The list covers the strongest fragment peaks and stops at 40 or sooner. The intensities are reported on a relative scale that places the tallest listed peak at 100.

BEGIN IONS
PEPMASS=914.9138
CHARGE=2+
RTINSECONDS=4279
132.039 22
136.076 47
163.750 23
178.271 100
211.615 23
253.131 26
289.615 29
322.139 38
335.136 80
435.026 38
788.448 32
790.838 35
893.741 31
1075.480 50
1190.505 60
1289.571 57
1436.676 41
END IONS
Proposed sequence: TGYAFVDC[Carbamidomethyl]PDEGWALK
ID confidence: 0.90
Elemental formula: C83H117N19O26S; Calculated mass: 1827.8138 Da; Error: -0.4 ppm; Share of listed intensity explained: 34%; Bonds covered: 4 of 15; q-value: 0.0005; Protein's organism: Mus musculus; Order not shown by the fragments: T1-Y3, A4-F5, C8-K16
Explained peaks:
| m/z | ion |
|---|---|
| 136.076 | imm Y |
| 322.139 | b3 |
| 1075.480 | y9 |
| 1190.505 | y10 |
| 1289.571 | y11 |

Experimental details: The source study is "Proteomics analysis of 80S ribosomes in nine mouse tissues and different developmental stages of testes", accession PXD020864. Sample: Mus musculus. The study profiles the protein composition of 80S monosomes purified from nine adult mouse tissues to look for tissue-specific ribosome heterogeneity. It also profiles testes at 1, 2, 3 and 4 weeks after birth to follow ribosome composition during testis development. The sample: material: testis; time: adult; extract: 80S ribosome (monosome) proteins. The digesting enzyme was trypsin. Mass spectrometer Orbitrap Fusion Lumos, fragmentation HCD.